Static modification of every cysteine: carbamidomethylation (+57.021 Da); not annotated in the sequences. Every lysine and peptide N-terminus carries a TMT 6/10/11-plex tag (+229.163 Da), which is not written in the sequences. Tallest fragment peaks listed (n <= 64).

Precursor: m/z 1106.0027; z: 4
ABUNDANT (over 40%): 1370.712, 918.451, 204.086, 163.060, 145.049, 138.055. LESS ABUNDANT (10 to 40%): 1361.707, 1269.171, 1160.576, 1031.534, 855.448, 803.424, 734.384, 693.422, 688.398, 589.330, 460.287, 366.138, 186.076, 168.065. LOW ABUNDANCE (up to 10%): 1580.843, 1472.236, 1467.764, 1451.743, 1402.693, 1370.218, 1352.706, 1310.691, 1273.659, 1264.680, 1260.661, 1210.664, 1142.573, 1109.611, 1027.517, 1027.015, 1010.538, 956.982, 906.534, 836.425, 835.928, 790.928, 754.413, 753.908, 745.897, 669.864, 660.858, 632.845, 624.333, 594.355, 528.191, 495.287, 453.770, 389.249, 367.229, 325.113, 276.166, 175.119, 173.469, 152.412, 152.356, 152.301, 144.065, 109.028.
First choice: HQVVNVTQEIEIDDVEALTR with an N-glycan of about 1882 Da, composition not settled, taking the precursor as the M+2 isotope peak (0.90)
Neutral mass: 4419.982 Da
Peak labels: {"1370.712": "Y1++", "204.086": "HexNAc", "138.055": "HexNAc fragment", "918.451": "y8+", "168.065": "HexNAc-2H2O", "1160.576": "y10+", "1031.534": "y9+", "1269.171": "Y0++", "589.330": "y5+", "366.138": "HexHexNAc", "803.424": "y7+", "186.076": "HexNAc-H2O", "688.398": "y6+", "460.287": "y4+", "693.422": "b4+", "1273.659": "y11+", "276.166": "y2+", "906.534": "b6+", "495.287": "b2+", "594.355": "b3+", "389.249": "y3+", "528.191": "Hex2HexNAc", "1402.693": "y12+", "175.119": "y1+", "624.333": "b9-NH3++", "144.065": "HexNAc fragment", "367.229": "b1+", "632.845": "b9++", "1142.573": "y10-H2O+", "754.413": "b11++ iso1", "1264.680": "b9+", "753.908": "b11++", "453.770": "b6++"}

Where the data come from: Species of origin: Thermochaetoides thermophila. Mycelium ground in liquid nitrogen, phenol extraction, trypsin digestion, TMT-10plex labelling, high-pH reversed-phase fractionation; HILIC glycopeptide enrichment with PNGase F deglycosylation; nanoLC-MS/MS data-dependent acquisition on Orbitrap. Protein digestion was performed with trypsin. The instrument was Q Exactive Plus, and the fragmentation method was HCD.